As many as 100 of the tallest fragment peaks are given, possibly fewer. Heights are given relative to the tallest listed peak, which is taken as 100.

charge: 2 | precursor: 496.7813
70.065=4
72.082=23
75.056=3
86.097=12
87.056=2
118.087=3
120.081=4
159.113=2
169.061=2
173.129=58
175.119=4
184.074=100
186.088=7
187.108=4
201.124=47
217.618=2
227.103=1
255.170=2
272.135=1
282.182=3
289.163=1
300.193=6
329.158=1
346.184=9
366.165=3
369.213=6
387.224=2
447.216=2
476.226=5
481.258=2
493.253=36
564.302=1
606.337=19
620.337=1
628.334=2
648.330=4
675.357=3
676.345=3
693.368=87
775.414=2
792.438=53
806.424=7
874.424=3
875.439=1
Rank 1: SLVSIFGNR [99%]
Mods: none; Chemical formula: C44H73N13O13; Precursor error: +3.0 ppm; Share of listed intensity explained: 72%; From protein: Peroxiredoxin-5, mitochondrial (PRDX5, P30044)
Peak annotations: 72.082 [immonium V], 86.097 [immonium L/I], 87.056 [immonium N], 120.081 [immonium F], 159.113 [VS-CO internal], 173.129 [a2], 175.119 [y1], 187.108 [VS internal], 201.124 [b2], 272.135 [y2-NH3], 282.182 [b3-H2O], 289.163 [y2], 300.193 [b3], 329.158 [y3-NH3], 346.184 [y3], 369.213 [b4-H2O], 387.224 [b4], 476.226 [y4-NH3], 493.253 [y4], 606.337 [y5], 675.357 [y6-H2O], 676.345 [y6-NH3], 693.368 [y6], 775.414 [y7-NH3], 792.438 [y7]

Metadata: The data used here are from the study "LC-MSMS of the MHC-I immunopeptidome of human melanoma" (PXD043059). The sample was sourced from Homo sapiens. Sample details: extract: MHC class I immunoprecipitated peptides. The peptides under study were measured in the absence of a protease digestion step. Measured on orbitrap.